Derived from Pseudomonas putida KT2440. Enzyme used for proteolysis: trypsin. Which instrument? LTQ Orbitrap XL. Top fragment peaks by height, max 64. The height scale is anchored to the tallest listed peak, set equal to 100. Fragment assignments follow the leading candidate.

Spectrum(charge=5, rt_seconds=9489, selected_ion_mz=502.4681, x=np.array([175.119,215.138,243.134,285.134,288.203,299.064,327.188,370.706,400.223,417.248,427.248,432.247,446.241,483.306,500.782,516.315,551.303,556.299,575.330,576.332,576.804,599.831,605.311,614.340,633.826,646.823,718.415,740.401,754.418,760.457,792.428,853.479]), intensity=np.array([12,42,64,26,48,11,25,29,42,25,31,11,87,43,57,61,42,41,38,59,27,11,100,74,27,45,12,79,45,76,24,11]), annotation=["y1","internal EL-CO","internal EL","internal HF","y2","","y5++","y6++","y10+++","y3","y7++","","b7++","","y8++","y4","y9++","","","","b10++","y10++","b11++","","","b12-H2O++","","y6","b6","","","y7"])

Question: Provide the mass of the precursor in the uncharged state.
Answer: Subtract 1.00728 from the m/z and multiply the result by 5: 2507.304 Da.

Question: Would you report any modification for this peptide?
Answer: No modification to report.

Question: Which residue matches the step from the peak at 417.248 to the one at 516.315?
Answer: For a gap of 99.067, the match is valine (V), with residue mass 99.068.

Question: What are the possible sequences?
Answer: QRVEQLHFGGGTPTFLSHVELR
How sure: 99%

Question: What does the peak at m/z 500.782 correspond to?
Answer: m/z: 500.782 | Ion: y8++ | Description: the last 8 residues (FLSHVELR), charge 2+

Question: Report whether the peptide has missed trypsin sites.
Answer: Uncut after R2; total 1.